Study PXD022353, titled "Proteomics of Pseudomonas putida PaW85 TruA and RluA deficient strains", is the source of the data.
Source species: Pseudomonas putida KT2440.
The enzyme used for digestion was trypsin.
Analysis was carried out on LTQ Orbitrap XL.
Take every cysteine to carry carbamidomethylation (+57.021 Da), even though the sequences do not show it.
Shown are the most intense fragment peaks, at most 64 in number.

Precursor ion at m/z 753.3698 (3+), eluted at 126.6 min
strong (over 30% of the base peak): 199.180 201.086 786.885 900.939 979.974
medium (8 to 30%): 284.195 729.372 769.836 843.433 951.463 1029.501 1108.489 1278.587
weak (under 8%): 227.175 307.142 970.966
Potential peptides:
- EAVGTDIDVQAIEASRDNAQR (45%)
- EAVGTDIDVQALEASRDNAQR (45%)
Neutral mass: 2257.088 Da
Assignments for the leading candidate: [(201.086, "b2"), (729.372, "y13++"), (786.885, "y14++"), (843.433, "y15++"), (900.939, "y16++"), (951.463, "y17++"), (970.966, "y18-H2O++"), (979.974, "y18++"), (1029.501, "y19++")]